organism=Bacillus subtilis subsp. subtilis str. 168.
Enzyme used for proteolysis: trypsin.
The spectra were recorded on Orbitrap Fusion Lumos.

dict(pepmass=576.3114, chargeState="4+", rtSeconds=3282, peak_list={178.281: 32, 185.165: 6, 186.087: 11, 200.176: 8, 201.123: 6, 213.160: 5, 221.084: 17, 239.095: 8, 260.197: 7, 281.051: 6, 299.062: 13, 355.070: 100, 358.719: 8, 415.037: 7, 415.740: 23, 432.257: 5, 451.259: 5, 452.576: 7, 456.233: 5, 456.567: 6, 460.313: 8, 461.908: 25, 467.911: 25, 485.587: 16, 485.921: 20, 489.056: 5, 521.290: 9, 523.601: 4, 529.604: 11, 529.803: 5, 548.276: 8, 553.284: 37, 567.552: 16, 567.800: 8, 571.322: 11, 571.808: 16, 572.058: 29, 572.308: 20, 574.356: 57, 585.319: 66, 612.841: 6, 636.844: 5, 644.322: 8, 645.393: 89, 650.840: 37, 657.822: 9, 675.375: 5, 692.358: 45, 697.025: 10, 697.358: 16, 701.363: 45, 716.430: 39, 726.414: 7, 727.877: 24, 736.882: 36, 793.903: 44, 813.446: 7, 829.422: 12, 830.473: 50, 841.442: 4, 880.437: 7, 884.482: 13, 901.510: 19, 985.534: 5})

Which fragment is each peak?
186.087 -> AN internal | 201.123 -> IS internal | 260.197 -> y2 | 358.719 -> y7 2+ | 415.740 -> y8 2+ | 451.259 -> y9 2+ | 460.313 -> y4 | 467.911 -> b12 3+ | 521.290 -> b9 2+ | 529.604 -> b14 3+ | 553.284 -> b15 3+ | 571.808 -> parent-H2O 4+ | 572.058 -> parent-NH3 4+ | 572.308 -> parent-NH3 4+ iso1 | 574.356 -> y5 | 585.319 -> b10 2+ | 645.393 -> y6 | 650.840 -> b11 2+ | 692.358 -> b12-H2O 2+ | 701.363 -> b12 2+ | 716.430 -> y7 | 727.877 -> b13-H2O 2+ | 736.882 -> b13 2+ | 793.903 -> b14 2+ | 813.446 -> y8-NH3 | 829.422 -> b15 2+ | 830.473 -> y8 | 884.482 -> y9-NH3 | 901.510 -> y9 | 985.534 -> y10-NH3

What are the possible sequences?
- KLYIISHADQMTANAANSLLK: 99%

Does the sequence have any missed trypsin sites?
1 skipped, after K1.

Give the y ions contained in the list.
y2, y4, y5, y6, y7, y8 and y9.

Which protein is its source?
DNA polymerase III subunit delta' (holB, P37540), residues 112 to 132.